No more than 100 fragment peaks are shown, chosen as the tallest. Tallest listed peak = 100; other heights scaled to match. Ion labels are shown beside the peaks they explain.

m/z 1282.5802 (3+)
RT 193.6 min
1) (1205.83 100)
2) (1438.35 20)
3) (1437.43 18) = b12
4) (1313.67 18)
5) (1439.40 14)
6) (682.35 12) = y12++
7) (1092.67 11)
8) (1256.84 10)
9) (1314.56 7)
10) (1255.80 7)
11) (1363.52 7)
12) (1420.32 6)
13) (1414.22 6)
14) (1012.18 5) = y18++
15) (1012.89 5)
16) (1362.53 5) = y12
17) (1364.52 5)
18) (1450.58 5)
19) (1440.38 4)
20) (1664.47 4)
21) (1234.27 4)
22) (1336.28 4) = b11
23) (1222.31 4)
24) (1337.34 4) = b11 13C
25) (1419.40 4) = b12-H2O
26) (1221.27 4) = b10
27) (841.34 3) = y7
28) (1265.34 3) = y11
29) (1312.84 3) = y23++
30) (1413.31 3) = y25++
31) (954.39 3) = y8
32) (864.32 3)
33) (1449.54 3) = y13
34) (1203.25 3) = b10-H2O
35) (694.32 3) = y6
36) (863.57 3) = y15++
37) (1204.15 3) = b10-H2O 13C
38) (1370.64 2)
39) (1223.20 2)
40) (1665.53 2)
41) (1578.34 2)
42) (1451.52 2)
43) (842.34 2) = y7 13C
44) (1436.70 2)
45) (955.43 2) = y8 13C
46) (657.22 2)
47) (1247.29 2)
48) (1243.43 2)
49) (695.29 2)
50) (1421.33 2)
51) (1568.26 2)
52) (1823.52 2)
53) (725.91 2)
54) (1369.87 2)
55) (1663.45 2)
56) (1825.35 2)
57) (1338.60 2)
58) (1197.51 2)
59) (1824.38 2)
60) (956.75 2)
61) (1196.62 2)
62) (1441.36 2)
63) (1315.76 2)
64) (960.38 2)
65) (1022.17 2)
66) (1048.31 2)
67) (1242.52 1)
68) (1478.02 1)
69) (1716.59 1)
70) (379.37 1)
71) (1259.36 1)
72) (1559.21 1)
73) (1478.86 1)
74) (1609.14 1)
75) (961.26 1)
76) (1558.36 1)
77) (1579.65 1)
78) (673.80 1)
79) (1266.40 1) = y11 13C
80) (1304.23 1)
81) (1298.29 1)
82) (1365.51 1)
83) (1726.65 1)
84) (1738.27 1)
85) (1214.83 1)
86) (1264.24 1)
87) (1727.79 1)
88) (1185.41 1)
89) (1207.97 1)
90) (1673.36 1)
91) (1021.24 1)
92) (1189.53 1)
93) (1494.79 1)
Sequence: SWVEETC[Carbamidomethyl]ESIDTPEC[Carbamidomethyl]PAEFESPPTLLFSLDGFR
Confidence in the match: 99%
Modified residues: carbamidomethylation on C7 and carbamidomethylation on C15
Elemental formula: C170H249N39O59S2
Calculated mass: 3844.7124 Da
Precursor mass error: +1.6 ppm
Share of listed intensity explained: 22%
Backbone bonds with an ion: 12 of 32
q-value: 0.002
Taxon: Mus musculus
Order not shown by the fragments: S1-E8, S9-I10, P13-C15, P16-E18, F19-E20, P23-L25, S28-R33

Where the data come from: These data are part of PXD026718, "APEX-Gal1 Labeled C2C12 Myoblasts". Species: Mus musculus. The study looks for cell-surface interaction partners of the glycan binding protein galectin-1 in mouse myoblasts, since these interactions influence myogenic differentiation. A proximity labeling (APEX) galectin-1 construct biotinylated nearby proteins, which were enriched on streptavidin and quantified by TMT-multiplexed LC-MS/MS. Experimental condition: strain: C2C12; material: myoblast cells; treatment: APEX-galectin-1 proximity labeling; extract: streptavidin enrichment of biotinylated proteins. Protein cleavage by trypsin. Run on Orbitrap Fusion, fragmented with CID. Fragments were measured at unit resolution, so match them within 0.5 m/z.